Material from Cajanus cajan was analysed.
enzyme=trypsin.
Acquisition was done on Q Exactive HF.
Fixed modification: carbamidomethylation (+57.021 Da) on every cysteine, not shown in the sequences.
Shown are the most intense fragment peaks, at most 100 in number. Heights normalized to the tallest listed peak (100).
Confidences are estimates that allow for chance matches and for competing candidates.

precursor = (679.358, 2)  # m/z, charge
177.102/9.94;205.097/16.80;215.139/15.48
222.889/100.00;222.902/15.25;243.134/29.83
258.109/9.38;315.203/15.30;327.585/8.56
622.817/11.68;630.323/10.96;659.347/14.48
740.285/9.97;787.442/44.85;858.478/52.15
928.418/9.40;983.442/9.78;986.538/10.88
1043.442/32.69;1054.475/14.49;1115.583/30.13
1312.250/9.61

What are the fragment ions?
m/z 659.347: y6
m/z 787.442: y7
m/z 858.478: y8
m/z 986.538: y9
m/z 1115.583: y10
m/z 622.817: y11 2+
m/z 243.134: b2
m/z 215.139: a2
m/z 258.109: internal EQ

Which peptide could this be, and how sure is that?
LEEQAKQEGLGR - very strong, 99%

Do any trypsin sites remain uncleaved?
The enzyme failed to cut after K6, giving a count of 1.

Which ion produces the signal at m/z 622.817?
m/z 622.817 = y11 2+; the last 11 residues (EEQAKQEGLGR), charge 2+.

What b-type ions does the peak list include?
b2.